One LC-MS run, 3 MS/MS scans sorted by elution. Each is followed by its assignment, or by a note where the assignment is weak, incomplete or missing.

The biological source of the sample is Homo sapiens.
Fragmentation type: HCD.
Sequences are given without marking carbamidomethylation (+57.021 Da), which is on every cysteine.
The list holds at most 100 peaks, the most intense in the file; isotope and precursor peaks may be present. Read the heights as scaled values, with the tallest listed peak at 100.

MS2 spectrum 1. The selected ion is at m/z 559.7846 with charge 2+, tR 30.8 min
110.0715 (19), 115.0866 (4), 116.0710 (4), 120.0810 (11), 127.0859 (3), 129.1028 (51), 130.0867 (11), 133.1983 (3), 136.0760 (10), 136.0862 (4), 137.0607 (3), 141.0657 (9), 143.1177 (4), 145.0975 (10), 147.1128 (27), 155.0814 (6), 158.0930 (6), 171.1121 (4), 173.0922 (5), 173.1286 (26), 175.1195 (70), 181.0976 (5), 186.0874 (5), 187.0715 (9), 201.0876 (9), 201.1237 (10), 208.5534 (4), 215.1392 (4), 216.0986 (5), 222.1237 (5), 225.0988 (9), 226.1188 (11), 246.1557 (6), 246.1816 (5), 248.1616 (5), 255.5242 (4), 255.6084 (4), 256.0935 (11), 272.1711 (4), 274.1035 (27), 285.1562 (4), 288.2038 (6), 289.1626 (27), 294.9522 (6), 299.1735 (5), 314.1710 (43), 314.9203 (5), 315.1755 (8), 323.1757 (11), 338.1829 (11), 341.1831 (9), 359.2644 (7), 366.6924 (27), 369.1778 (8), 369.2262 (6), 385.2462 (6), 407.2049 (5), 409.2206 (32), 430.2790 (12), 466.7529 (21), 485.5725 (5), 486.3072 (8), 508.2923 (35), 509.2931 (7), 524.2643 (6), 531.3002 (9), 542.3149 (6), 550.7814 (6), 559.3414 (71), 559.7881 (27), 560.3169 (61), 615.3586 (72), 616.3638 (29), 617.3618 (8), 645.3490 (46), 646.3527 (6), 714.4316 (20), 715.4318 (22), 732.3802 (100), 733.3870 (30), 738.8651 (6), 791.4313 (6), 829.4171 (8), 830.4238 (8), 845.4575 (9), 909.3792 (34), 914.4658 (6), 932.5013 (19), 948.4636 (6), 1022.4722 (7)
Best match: ADSISHVAYR
Conf.: firm
Cleavages seen: 9 of 9
Source protein: Transformation/transcription domain-associated protein (TRRAP, Q9Y4A5)
Protein positions: 884-893
Protein's organism: Homo sapiens
What each peak is: y1+ 175.1195 | y2+ 338.1829 | y3+ 409.2206 | y4+ 508.2923 | y5+ 645.3490 | y5++ 323.1757 | y6+ 732.3802 | y6++ 366.6924 | y7+ 845.4575 | y8+ 932.5013 | y8++ 466.7529 | y9++ 524.2643 | b2+ 187.0715 | b3+ 274.1035 | y1-NH3+ 158.0930 | b3-H2O+ 256.0935 | b4-H2O+ 369.1778 | parent-H2O++ 550.7814 | parent++ 559.7881 | int VA-CO 143.1177 | int VA 171.1121 | int SI-CO 173.1286 | int SI 201.1237 | int SH 225.0988 | Imm-H 110.0715 | Imm-Y 136.0760 | y4+ M+1 509.2931 | y5+ M+1 646.3527 | y6+ M+1 733.3870

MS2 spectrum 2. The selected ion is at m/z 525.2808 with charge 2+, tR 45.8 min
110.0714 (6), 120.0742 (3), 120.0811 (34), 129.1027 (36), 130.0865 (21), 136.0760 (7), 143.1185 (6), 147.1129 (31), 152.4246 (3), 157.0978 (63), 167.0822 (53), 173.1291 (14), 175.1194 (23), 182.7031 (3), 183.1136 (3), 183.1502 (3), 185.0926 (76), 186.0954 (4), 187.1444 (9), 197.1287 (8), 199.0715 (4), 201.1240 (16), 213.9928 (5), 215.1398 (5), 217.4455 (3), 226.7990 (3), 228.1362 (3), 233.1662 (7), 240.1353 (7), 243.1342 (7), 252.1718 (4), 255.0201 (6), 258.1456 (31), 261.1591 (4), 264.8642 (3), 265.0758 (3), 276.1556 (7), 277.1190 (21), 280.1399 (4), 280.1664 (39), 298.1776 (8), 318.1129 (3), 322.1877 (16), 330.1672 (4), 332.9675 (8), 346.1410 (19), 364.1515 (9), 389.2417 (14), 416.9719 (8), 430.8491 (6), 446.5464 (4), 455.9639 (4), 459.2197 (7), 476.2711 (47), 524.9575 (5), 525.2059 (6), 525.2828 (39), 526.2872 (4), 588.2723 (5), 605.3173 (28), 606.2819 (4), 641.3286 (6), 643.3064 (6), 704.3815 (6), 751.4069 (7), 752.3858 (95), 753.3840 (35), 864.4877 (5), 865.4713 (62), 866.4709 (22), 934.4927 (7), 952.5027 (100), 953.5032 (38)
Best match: PSIFESLQ[Deamidated]K
Conf.: firm
Cleavages seen: 8 of 8
Source protein: RuvB-like 1 (RUVBL1, Q9Y265)
Protein positions: 174-182
Protein's organism: Homo sapiens
What each peak is: y1+ 147.1129 | y2+ 276.1556 | y3+ 389.2417 | y4+ 476.2711 | y5+ 605.3173 | y6+ 752.3858 | y7+ 865.4713 | y8+ 952.5027 | b2+ 185.0926 | b3+ 298.1776 | y1-H2O+ 129.1027 | y1-NH3+ 130.0865 | y2-H2O+ 258.1456 | y8-H2O+ 934.4927 | b2-H2O+ 167.0822 | b3-H2O+ 280.1664 | b6-H2O+ 643.3064 | a2+ 157.0978 | parent++ 525.2828 | int SI-CO 173.1291 | int SI-H2O 183.1136 | int SI 201.1240 | int LQ[Deamidated]-CO 215.1398 | int IF-CO 233.1662 | int LQ[Deamidated] 243.1342 | int IF 261.1591 | int FE 277.1190 | int ESL 330.1672 | int FES-H2O 346.1410 | int FES 364.1515 | Imm-F 120.0811 | b2+ M+1 186.0954 | y6+ M+1 753.3840 | y7+ M+1 866.4709 | y8+ M+1 953.5032

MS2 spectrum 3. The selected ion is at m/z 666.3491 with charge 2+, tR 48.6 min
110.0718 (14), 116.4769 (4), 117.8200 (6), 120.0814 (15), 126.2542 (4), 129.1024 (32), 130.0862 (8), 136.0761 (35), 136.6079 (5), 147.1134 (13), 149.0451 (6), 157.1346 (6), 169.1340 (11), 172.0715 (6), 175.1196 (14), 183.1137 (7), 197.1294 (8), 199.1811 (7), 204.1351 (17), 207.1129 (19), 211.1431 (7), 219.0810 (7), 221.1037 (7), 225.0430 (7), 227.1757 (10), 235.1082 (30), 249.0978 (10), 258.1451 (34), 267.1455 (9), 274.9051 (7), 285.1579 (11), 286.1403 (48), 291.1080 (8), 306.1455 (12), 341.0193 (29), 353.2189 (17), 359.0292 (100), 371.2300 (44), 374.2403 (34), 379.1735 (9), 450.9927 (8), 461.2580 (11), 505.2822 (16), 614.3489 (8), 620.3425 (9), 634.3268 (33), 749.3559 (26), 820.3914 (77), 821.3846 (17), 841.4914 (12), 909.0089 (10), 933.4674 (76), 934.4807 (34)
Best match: LN[Deamidated]GILADEMGLGK
Conf.: tentative
Also possible: IN[Deamidated]GILADEMGLGK (tentative)
I/L variants: identical fragment masses.
What each peak is for the first candidate: y1+ 147.1134 | y2+ 204.1351 | y4+ 374.2403 | y5+ 505.2822 | y6+ 634.3268 | y7+ 749.3559 | y8+ 820.3914 | y9+ 933.4674 | b3+ 286.1403 | y1-H2O+ 129.1024 | y1-NH3+ 130.0862 | a3+ 258.1451